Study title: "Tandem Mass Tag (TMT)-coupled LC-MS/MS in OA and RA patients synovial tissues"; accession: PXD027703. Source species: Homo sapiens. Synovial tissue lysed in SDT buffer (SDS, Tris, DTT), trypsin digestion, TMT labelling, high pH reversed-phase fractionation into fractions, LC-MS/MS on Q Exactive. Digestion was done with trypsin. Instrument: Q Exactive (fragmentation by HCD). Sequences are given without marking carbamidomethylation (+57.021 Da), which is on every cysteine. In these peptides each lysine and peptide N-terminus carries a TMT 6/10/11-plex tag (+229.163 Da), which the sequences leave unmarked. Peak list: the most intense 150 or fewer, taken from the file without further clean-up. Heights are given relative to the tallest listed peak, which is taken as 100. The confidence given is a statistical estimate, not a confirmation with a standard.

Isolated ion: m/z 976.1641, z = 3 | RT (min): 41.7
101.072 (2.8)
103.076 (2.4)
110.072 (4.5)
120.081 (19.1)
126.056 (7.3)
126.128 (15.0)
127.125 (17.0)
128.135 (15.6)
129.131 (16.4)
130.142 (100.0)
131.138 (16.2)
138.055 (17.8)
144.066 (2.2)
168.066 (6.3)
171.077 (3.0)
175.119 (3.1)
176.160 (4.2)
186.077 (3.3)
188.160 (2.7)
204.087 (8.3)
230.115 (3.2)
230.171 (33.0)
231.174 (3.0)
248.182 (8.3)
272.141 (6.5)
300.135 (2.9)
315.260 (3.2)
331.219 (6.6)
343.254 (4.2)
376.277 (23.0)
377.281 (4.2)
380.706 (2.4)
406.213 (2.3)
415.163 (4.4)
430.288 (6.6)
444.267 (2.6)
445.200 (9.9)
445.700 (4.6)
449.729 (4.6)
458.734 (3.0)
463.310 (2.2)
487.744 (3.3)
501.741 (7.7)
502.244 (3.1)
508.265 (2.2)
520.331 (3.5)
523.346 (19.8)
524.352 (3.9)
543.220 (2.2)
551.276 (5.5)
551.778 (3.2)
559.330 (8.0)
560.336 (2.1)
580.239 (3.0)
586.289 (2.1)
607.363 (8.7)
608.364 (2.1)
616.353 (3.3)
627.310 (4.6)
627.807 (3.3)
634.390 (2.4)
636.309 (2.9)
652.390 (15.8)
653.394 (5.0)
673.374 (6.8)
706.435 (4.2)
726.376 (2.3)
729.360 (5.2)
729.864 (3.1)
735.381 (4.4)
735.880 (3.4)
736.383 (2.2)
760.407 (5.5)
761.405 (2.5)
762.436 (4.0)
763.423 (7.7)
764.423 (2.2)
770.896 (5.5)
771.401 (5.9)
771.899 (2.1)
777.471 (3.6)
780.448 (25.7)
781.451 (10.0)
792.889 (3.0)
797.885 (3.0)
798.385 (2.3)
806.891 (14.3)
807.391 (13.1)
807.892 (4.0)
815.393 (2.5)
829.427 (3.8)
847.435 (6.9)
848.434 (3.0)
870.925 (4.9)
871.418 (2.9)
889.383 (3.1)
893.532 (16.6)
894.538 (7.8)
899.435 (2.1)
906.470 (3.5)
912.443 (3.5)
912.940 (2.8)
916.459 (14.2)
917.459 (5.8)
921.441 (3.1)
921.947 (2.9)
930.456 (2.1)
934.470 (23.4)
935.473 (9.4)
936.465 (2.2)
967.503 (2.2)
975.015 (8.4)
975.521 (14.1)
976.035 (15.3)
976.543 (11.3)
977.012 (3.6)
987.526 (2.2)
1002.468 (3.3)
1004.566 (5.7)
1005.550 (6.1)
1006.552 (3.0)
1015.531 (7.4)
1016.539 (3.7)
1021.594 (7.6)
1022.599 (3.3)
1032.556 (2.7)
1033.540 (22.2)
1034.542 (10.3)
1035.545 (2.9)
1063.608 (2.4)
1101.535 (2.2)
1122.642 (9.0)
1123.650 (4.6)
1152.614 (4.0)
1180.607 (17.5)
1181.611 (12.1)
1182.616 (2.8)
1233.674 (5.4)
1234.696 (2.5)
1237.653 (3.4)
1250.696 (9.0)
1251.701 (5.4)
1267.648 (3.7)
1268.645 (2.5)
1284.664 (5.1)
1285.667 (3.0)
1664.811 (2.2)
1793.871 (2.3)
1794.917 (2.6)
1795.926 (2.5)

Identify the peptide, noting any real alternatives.
TVEGGSSSVFSM(ox)FDQTQIQEFK (confidence 99%)

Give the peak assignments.
101.072	imm. Q
120.081	imm. F
126.128	reporter
127.125	reporter
128.135	reporter
129.131	reporter
130.142	reporter
131.138	reporter
230.115	internal QT
230.171	intact tag
231.174	intact tag M+1
331.219	b1
376.277	y1
377.281	y1 M+1
430.288	b2
523.346	y2
524.352	y2 M+1
559.330	b3
560.336	b3 M+1
616.353	b4
652.390	y3
653.394	y3 M+1
673.374	b5
760.407	b6
761.405	b6 M+1
762.436	y4-H2O
763.423	y4-NH3
764.423	y4-NH3 M+1
780.448	y4
781.451	y4 M+1
829.427	b7-H2O
847.435	b7
848.434	b7 M+1
893.532	y5
894.538	y5 M+1
906.470	a8
916.459	b8-H2O
917.459	b8-H2O M+1
934.470	b8
935.473	b8 M+1
1004.566	y6-NH3
1005.550	a9
1006.552	a9 M+1
1015.531	b9-H2O
1016.539	b9-H2O M+1
1021.594	y6
1022.599	y6 M+1
1033.540	b9
1034.542	b9 M+1
1035.545	b9 M+2
1122.642	y7
1123.650	y7 M+1
1152.614	a10
1180.607	b10
1181.611	b10 M+1
1182.616	b10 M+2
1233.674	y8-NH3
1250.696	y8
1251.701	y8 M+1
1267.648	b11
1268.645	b11 M+1